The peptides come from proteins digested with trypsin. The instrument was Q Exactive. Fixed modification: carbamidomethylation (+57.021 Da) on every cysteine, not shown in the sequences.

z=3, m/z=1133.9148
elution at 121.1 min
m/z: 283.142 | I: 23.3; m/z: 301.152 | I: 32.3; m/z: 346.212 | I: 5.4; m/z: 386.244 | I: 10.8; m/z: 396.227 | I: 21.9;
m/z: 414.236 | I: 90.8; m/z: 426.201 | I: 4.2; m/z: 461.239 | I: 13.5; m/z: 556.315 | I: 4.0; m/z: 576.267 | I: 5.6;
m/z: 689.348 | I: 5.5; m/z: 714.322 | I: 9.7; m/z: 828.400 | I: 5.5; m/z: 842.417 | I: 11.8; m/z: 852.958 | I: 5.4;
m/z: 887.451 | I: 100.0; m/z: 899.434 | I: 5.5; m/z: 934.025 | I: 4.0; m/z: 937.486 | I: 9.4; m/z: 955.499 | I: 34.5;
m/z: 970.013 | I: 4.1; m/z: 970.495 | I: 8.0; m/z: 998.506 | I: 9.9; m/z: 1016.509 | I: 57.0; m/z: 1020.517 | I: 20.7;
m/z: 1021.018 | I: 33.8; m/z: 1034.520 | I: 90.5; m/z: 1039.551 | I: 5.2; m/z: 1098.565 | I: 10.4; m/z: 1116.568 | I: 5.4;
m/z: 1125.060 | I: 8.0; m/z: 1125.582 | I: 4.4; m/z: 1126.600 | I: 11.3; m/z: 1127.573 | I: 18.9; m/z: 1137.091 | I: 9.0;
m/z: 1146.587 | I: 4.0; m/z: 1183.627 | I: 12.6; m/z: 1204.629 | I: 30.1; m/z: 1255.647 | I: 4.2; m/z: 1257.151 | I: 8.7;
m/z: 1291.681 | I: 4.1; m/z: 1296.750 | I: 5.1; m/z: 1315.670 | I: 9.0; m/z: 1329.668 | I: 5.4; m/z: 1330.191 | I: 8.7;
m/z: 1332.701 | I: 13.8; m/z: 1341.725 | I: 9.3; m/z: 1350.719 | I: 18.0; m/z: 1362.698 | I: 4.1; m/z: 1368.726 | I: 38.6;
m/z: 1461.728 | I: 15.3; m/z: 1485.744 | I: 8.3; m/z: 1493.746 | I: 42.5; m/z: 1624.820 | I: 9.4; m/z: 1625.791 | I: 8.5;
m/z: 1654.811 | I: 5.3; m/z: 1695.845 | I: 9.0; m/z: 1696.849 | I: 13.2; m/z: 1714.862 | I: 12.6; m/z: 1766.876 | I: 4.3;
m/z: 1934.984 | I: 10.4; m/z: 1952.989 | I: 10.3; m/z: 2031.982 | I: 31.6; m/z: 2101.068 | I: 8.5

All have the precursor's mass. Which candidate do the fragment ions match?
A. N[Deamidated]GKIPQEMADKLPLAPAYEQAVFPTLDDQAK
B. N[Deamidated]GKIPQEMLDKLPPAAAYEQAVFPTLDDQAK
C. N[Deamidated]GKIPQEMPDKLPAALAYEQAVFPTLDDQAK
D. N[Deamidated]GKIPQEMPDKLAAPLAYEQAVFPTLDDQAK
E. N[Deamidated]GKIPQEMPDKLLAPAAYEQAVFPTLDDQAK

Choice B, N[Deamidated]GKIPQEMLDKLPPAAAYEQAVFPTLDDQAK. Count of matched b and y ions: 19 for A, 26 for B, 19 for C, 19 for D and 21 for E.

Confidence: secure
Fragment ions: 283.142 b3-H2O, 301.152 b3, 346.212 y3, 386.244 a4, 396.227 b4-H2O, 414.236 b4, 461.239 y4, 576.267 y5, 689.348 y6, 714.322 int PQEMLD, 852.958 b16++, 887.451 y8, 899.434 b8, 970.013 b18++, 1016.509 y19++, 1034.520 y9, 1098.565 b20++, 1116.568 y10-NH3, 1125.060 b21-H2O++, 1125.582 b21-NH3++, 1137.091 y21++, 1183.627 b22++, 1204.629 y11, 1255.647 b11, 1257.151 b23++, 1315.670 y12-NH3, 1332.701 y12, 1350.719 b12-H2O, 1368.726 b12, 1461.728 y13, 1493.746 y27++, 1624.820 y14, 1695.845 y15, 1696.849 y15 iso1, 1766.876 y16, 1934.984 y18, 2031.982 y19